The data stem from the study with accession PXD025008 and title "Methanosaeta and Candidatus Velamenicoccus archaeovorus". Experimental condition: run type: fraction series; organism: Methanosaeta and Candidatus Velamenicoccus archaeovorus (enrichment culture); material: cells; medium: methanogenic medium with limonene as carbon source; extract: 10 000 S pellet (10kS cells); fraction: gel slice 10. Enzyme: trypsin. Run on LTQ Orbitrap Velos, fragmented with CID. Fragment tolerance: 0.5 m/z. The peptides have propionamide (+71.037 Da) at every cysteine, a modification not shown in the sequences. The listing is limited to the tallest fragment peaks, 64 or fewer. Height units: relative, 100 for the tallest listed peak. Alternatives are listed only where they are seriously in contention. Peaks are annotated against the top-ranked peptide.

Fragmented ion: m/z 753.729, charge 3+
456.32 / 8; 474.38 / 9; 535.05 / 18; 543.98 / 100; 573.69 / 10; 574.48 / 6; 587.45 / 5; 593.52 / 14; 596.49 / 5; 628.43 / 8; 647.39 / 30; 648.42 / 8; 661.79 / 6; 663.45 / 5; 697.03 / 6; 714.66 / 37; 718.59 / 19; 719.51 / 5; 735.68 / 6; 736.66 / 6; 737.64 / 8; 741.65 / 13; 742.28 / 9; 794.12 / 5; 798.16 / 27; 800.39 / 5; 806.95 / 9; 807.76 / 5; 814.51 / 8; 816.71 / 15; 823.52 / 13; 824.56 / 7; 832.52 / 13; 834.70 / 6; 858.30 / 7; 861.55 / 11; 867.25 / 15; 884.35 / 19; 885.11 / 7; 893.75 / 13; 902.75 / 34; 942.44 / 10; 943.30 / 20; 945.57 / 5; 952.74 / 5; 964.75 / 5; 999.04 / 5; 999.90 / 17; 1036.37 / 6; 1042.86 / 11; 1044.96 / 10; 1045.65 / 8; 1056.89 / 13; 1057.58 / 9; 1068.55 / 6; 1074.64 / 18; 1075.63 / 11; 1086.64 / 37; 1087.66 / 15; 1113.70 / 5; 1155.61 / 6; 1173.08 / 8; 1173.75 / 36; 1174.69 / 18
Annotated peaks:
* 647.39 = y5
* 861.55 = y7 +TI
* 1086.64 = y9 +PQ
* 543.98 = y9^2
* 593.52 = y10^2 +V
* 714.66 = y12^2 +LE
* 816.71 = y14^2 +GF
* 867.25 = y15^2 +T
* 902.75 = y16^2 +A
* 456.32 = b5
* 628.43 = b7 +AT
* 832.52 = b9 +GF
* 945.57 = b10 +L
* 1074.64 = b11 +E
* 1173.75 = b12 +V
* 587.45 = b12^2
* 806.95 = b16^2
* 1068.55 = y9-H2O
* 814.51 = b9-H2O
* 741.65 = b15-H2O^2
* 798.16 = b16-H2O^2
* 648.42 = y5 M+1
* 1075.63 = b11 M+1
* 1087.66 = y9 M+1
* 1174.69 = b12 M+1
Putative peptide: GIAN(deam)VATGFLEVPQTIGQEWK 0.90
Modified residues: deamidation on N4 | Monoisotopic mass: 2258.1583 Da | Share of listed intensity explained: 59% | Bonds covered: 9 of 20 | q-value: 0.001 | Neutral mass: 2258.165 Da